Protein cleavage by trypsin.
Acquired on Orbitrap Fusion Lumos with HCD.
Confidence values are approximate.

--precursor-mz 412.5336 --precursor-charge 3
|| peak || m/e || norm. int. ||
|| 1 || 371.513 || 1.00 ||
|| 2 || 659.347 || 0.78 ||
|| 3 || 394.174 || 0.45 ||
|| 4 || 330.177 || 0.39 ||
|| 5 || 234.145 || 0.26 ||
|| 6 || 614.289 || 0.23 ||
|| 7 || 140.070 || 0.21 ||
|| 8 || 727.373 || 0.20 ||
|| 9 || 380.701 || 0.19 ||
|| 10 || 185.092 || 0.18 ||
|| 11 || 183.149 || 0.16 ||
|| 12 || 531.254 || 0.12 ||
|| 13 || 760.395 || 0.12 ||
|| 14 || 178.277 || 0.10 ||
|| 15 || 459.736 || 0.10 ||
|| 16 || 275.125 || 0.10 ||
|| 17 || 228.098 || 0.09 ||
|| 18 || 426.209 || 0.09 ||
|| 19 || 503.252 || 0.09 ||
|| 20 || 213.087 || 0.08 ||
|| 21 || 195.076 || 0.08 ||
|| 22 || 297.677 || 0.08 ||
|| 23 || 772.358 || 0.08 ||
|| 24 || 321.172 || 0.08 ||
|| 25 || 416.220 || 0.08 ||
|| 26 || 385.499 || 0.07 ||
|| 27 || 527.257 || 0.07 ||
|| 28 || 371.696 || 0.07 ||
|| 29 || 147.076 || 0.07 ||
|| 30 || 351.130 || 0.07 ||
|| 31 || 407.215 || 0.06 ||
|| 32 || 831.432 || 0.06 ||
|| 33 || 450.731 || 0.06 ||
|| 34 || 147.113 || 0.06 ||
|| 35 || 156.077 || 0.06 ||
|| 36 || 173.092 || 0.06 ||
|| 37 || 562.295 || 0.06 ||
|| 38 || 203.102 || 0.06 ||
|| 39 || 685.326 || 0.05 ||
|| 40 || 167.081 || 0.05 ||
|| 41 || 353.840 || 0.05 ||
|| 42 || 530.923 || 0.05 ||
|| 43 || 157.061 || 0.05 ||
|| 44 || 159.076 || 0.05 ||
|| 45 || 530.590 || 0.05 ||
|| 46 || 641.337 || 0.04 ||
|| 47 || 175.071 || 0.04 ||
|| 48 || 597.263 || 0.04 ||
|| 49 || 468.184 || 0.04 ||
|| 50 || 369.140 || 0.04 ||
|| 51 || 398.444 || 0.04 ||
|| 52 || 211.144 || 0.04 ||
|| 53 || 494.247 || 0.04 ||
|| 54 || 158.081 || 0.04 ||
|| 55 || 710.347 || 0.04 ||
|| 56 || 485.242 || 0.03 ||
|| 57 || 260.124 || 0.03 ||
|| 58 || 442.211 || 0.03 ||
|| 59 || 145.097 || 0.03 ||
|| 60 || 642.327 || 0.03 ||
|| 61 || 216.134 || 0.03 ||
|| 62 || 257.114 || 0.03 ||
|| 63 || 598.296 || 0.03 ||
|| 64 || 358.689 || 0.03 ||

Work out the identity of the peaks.
- 147.113: y1
- 203.102: a2
- 213.087: b2-H2O
- 216.134: y2-H2O
- 234.145: y2
- 260.124: int. SAT
- 321.172: y6-H2O++
- 330.177: y6++
- 371.696: y7-H2O++
- 380.701: y7++
- 407.215: y8-H2O++
- 416.220: y8++
- 426.209: int. PGRD
- 450.731: y9-H2O++
- 459.736: y9++
- 494.247: y10-H2O++
- 503.252: y10++
- 562.295: y5
- 641.337: y6-H2O
- 642.327: y6-NH3
- 659.347: y6
- 760.395: y7
- 831.432: y8

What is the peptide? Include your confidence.
* ETSSATPGRDSK | near certain

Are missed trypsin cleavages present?
It contains 1, located after R9.